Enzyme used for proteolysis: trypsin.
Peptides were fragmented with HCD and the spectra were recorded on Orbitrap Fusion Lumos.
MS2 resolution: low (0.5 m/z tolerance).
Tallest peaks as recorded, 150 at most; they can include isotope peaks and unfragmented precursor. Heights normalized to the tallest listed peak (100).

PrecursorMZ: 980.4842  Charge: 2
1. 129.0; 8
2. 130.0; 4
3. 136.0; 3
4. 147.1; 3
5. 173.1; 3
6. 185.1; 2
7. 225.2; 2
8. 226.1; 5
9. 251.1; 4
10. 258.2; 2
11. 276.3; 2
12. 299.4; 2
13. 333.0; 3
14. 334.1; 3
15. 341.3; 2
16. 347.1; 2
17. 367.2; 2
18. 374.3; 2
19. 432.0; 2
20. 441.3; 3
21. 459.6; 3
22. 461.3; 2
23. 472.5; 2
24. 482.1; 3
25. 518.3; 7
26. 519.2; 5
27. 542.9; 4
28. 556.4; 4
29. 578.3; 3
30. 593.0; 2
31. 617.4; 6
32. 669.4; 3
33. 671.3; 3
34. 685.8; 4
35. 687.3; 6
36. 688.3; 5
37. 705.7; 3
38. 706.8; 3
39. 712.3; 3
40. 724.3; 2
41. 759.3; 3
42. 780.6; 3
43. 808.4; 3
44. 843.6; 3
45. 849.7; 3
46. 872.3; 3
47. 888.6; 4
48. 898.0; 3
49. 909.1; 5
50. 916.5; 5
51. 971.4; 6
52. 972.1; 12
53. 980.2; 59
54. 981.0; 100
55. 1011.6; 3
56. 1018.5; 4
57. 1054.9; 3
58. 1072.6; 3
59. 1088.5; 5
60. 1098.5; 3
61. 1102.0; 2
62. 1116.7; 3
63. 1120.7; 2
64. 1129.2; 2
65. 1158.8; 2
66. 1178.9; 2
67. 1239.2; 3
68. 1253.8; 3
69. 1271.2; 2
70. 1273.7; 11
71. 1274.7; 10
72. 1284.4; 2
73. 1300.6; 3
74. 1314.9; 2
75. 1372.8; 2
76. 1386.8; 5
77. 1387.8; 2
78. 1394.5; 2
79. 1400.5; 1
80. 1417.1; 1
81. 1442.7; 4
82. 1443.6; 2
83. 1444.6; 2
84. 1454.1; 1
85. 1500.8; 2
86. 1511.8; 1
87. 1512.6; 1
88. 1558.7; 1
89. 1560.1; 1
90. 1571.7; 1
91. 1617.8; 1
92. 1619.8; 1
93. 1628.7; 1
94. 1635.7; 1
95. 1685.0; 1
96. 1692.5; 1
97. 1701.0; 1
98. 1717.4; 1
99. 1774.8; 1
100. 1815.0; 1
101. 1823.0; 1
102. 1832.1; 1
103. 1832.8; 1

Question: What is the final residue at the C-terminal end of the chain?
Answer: K = lysine.

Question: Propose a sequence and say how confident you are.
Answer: KSGETALGQAEEAAVGQADK - 99%

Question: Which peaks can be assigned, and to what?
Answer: 1273.7 is y13, 1274.7 is y13 iso1, 129.0 is y1-H2O, 518.3 is y5, 971.4 is precursor-H2O^2, 687.3 is b7, 617.4 is y6, 1088.5 is y11, 1386.8 is y14, 916.5 is y19^2, 1442.7 is b15, 888.6 is y9, 556.4 is b6-H2O, 671.3 is y7-NH3, 147.1 is y1, 669.4 is b7-H2O, 759.3 is y8, 872.3 is b9, 1072.6 is b11, 333.0 is y3, 1443.6 is b15 iso1, 1387.8 is y14 iso1, 472.5 is b10^2, 461.3 is y4, 374.3 is a4, 1558.7 is y16, 1815.0 is y19-NH3